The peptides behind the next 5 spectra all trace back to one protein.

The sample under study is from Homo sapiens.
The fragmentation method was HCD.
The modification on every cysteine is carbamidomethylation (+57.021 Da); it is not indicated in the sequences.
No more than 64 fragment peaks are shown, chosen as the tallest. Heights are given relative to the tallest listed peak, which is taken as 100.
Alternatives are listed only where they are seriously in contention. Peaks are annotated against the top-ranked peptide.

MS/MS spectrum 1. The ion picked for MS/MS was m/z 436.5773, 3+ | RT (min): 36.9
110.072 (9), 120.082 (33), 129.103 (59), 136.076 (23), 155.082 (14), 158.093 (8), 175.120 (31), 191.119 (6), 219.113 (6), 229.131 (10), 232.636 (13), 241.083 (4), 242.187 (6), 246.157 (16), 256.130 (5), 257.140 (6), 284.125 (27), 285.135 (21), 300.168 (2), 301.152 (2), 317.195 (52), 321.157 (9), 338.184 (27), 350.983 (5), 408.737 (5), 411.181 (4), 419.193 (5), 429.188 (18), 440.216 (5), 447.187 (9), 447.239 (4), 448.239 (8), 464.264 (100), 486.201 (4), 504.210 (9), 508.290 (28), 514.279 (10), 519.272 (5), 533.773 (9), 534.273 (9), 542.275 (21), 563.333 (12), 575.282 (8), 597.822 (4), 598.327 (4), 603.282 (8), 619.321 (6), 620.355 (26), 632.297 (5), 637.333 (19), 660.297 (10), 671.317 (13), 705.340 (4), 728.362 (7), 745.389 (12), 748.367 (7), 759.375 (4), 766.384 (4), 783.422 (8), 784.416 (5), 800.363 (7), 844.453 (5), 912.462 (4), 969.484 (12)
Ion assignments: 175.12 -> y1 | 246.16 -> y2 | 317.20 -> y3 | 464.26 -> y4 | 232.64 -> y4++ | 563.33 -> y5 | 620.36 -> y6 | 783.42 -> y7 | 912.46 -> y8 | 969.48 -> y9 | 533.77 -> y10++ | 597.82 -> y11++ | 242.19 -> b2 | 745.39 -> b7 | 844.45 -> b8 | 158.09 -> y1-NH3 | 229.13 -> y2-NH3 | 300.17 -> y3-NH3 | 447.24 -> y4-NH3 | 728.36 -> b7-NH3 | 155.08 -> internal PG | 191.12 -> internal FA-CO | 219.11 -> internal FA | 284.13 -> internal PGE | 447.19 -> internal PGEY | 504.21 -> internal PGEYG | 603.28 -> internal PGEYGV | 120.08 -> imm(F) | 136.08 -> imm(Y) | 534.27 -> y10++ 13C | 598.33 -> y11++ 13C
Candidates, best first: {"LKPGEYGVFAAR": 0.99}

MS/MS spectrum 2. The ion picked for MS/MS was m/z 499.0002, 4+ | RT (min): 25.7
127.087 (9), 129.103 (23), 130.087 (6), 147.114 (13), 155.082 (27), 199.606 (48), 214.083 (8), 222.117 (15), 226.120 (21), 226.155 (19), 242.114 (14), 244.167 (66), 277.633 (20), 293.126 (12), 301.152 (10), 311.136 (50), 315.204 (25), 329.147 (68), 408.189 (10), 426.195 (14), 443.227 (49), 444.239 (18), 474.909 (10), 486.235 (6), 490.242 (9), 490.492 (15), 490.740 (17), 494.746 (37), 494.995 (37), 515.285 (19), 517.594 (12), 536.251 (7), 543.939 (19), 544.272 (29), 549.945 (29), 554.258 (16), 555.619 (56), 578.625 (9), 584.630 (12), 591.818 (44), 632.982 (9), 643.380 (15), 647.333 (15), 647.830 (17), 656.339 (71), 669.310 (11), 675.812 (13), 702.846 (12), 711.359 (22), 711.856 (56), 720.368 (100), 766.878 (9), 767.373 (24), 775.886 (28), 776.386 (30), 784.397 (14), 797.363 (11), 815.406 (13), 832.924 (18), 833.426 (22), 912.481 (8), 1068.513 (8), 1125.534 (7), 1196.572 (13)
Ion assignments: 147.11 -> y1 | 244.17 -> y2 | 315.20 -> y3 | 515.29 -> y5 | 643.38 -> y6 | 912.48 -> y9 | 591.82 -> y11++ | 656.34 -> y12++ | 720.37 -> y13++ | 784.40 -> y14++ | 832.92 -> y15++ | 555.62 -> y15+++ | 584.63 -> y16+++ | 155.08 -> b2 | 242.11 -> b3 | 329.15 -> b4 | 426.20 -> b5 | 554.26 -> b6 | 675.81 -> b13++ | 129.10 -> y1-H2O | 130.09 -> y1-NH3 | 226.16 -> y2-H2O | 647.33 -> y12-H2O++ | 647.83 -> y12-NH3++ | 711.36 -> y13-H2O++ | 711.86 -> y13-NH3++ | 775.89 -> y14-NH3++ | 311.14 -> b4-H2O | 408.19 -> b5-H2O | 536.25 -> b6-H2O | 127.09 -> a2 | 301.15 -> a4 | 494.75 -> precursor-NH3++++ | 226.12 -> internal PQ | 495.00 -> precursor-NH3++++ 13C | 776.39 -> y14-NH3++ 13C | 833.43 -> y15++ 13C
Candidates, best first: {"PGSSPQQENRPGDKAEAPK": 0.99}

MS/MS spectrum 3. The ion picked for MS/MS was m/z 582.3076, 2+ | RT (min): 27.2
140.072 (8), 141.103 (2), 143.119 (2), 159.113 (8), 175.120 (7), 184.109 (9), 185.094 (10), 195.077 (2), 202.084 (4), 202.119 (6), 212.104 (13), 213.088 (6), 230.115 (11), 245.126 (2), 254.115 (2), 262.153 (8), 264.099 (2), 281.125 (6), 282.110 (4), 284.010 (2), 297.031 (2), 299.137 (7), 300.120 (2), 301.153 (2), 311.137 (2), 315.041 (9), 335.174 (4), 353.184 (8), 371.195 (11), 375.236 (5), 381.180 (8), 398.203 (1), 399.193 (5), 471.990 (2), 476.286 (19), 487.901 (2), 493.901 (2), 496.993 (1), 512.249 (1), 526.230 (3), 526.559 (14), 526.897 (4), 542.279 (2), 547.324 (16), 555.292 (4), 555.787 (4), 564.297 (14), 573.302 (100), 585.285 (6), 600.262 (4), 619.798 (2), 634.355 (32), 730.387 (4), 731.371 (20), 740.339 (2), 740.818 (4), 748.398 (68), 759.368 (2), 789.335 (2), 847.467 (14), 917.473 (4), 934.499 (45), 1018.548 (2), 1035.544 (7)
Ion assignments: 175.12 -> y1 | 262.15 -> y2 | 375.24 -> y3 | 476.29 -> y4 | 547.32 -> y5 | 634.36 -> y6 | 748.40 -> y7 | 847.47 -> y8 | 934.50 -> y9 | 1035.54 -> y10 | 230.12 -> b2 | 245.13 -> y2-NH3 | 730.39 -> y7-H2O | 731.37 -> y7-NH3 | 917.47 -> y9-NH3 | 212.10 -> b2-H2O | 213.09 -> b2-NH3 | 299.14 -> b3-H2O | 300.12 -> b3-NH3 | 398.20 -> b4-H2O | 399.19 -> b4-NH3 | 512.25 -> b5-H2O | 600.26 -> b6-NH3 | 202.12 -> a2 | 573.30 -> precursor-H2O++ | 202.08 -> internal NS | 301.15 -> internal SVN
Candidates, best first: {"QTSVNSATLSR": 0.99}

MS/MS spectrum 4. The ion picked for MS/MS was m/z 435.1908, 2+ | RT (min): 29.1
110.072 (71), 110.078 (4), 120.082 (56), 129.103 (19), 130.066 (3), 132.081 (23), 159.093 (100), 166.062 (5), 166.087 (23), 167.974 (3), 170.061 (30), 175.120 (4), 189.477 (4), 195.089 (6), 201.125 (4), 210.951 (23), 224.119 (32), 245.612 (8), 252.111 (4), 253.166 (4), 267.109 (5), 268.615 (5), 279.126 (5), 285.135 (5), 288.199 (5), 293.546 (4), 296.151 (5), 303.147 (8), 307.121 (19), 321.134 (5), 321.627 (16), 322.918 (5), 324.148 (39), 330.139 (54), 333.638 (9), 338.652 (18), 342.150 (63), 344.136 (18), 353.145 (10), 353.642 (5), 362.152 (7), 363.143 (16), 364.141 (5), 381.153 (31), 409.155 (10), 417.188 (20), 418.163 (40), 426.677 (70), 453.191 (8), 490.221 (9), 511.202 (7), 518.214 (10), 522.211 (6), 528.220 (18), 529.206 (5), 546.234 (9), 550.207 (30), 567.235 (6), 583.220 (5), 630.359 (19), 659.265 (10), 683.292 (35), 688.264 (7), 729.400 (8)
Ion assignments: 166.09 -> y1 | 303.15 -> y2 | 417.19 -> y3 | 546.23 -> y4 | 683.29 -> y5 | 342.15 -> y5++ | 324.15 -> b2 | 453.19 -> b3 | 567.24 -> b4 | 285.14 -> y2-H2O | 528.22 -> y4-H2O | 529.21 -> y4-NH3 | 333.64 -> y5-NH3++ | 550.21 -> b4-NH3 | 344.14 -> b5-NH3++ | 296.15 -> a2 | 426.68 -> precursor-NH3++ | 252.11 -> internal NH | 267.11 -> internal HE | 363.14 -> internal HEN-H2O | 381.15 -> internal HEN | 518.21 -> internal HENH | 110.07 -> imm(H) | 120.08 -> imm(F) | 159.09 -> imm(W)
Candidates, best first: {"WHENHF": 0.98}

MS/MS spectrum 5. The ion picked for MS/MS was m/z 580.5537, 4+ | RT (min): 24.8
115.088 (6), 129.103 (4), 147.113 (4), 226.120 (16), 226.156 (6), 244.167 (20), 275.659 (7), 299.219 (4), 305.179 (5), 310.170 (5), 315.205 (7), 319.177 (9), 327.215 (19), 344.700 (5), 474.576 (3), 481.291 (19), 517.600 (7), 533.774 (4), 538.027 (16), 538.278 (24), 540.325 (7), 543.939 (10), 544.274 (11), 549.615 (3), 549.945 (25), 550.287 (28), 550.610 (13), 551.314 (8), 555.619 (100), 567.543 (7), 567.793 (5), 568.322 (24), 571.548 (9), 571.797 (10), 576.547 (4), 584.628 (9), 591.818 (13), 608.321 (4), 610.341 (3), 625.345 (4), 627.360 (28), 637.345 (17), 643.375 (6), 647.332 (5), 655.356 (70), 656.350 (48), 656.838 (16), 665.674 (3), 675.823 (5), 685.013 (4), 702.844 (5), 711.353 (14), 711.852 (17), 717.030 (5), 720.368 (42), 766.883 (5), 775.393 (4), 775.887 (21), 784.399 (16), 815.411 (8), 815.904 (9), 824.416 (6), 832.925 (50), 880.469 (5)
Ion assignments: 147.11 -> y1 | 244.17 -> y2 | 315.21 -> y3 | 643.38 -> y6 | 591.82 -> y11++ | 720.37 -> y13++ | 784.40 -> y14++ | 832.93 -> y15++ | 555.62 -> y15+++ | 584.63 -> y16+++ | 327.22 -> b3 | 481.29 -> b5 | 568.32 -> b6 | 655.36 -> b7 | 880.47 -> b9 | 129.10 -> y1-H2O | 226.16 -> y2-H2O | 647.33 -> y12-H2O++ | 711.85 -> y13-NH3++ | 775.39 -> y14-H2O++ | 775.89 -> y14-NH3++ | 824.42 -> y15-NH3++ | 275.66 -> b6-H2O++ | 637.35 -> b7-H2O | 319.18 -> b7-H2O++ | 299.22 -> a3 | 540.33 -> a6 | 627.36 -> a7 | 226.12 -> internal PQ
Candidates, best first: {"RGLPGSSPQQENRPGDKAEAPK": 0.99}

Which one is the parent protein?
Prickle-like protein 4 (PRICKLE4, Q2TBC4).

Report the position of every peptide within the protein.
LKPGEYGVFAAR (91-102), WHENHF (169-174), QTSVNSATLSR (235-245), RGLPGSSPQQENRPGDKAEAPK (260-281), PGSSPQQENRPGDKAEAPK (263-281).

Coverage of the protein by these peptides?
The protein has 344 residues and they cover 51 of them (15%).